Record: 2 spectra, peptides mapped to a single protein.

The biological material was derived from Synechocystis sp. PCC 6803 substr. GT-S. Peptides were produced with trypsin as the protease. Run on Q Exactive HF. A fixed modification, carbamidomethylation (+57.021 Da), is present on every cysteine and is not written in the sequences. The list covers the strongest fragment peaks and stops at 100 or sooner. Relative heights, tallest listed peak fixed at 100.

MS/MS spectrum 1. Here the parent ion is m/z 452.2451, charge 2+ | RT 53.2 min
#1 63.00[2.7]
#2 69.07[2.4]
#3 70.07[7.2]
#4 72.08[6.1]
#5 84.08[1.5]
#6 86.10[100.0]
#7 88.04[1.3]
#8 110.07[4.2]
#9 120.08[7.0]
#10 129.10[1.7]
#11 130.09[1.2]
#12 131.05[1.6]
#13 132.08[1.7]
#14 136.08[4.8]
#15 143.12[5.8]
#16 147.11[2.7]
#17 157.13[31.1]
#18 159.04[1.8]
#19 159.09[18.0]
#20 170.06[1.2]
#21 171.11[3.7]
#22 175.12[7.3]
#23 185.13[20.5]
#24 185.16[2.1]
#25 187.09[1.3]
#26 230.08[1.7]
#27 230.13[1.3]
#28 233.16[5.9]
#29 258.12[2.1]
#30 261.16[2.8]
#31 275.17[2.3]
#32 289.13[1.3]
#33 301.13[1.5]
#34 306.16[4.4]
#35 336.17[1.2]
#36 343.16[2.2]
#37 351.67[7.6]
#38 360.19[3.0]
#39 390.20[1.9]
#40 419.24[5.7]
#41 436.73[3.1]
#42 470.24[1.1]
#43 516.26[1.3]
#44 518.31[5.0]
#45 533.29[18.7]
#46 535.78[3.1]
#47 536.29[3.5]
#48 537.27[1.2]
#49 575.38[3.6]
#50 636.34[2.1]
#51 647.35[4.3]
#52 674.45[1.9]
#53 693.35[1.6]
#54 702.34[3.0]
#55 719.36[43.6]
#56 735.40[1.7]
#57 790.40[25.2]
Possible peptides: {"IAWNLMR": "99%"}
Annotated peaks:
175.12	y1
306.16	y2
419.24	y3
533.29	y4
719.36	y5
360.19	y5^2+
790.40	y6
185.13	b2
289.13	y2-NH3
516.26	y4-NH3
702.34	y5-NH3
351.67	y5-NH3^2+
157.13	a2
230.13	AW-CO internal
258.12	AW internal
301.13	WN internal
86.10	imm(L/I)
159.09	imm(W)

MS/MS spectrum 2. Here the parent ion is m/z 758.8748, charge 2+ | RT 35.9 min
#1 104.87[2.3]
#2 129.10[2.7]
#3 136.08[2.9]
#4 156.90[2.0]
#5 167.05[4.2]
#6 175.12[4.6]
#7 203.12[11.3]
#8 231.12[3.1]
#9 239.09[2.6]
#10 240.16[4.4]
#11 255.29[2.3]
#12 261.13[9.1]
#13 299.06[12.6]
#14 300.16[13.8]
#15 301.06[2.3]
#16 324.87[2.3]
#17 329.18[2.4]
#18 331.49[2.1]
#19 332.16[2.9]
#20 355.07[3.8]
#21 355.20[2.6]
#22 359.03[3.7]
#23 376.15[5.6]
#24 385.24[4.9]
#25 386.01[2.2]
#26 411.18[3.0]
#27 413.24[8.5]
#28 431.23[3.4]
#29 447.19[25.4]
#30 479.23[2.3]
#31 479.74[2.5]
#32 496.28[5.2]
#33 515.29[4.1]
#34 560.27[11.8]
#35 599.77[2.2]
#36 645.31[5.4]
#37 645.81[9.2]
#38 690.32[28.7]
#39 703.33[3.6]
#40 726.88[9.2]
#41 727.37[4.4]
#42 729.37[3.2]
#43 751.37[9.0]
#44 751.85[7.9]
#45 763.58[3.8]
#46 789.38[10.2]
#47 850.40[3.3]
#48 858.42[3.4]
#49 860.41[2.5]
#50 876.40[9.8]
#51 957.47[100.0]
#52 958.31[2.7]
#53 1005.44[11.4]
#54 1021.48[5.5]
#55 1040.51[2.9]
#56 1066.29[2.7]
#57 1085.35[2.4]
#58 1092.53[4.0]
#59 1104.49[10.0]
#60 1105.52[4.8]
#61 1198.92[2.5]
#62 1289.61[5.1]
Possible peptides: {"IADLM(ox)PAVGSDQQR": "99%"}
Annotated peaks:
175.12	y1
431.23	y3
690.32	y6
789.38	y7
860.41	y8
957.47	y9
479.23	y9^2+
1104.49	y10
300.16	b3
413.24	b4
560.27	b5
1040.51	y10-CH4SO
496.28	b5-CH4SO
385.24	a4
726.88	precursor-CH4SO^2+
261.13	LM(ox) internal
376.15	DLM(ox) internal
447.19	ADLM(ox) internal

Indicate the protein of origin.
Slr1855 protein (slr1855, P73606).

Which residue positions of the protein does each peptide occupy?
IAWNLMR (379-385), IADLMPAVGSDQQR (402-415).

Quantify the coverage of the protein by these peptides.
21 of the 607 residues, or 3%.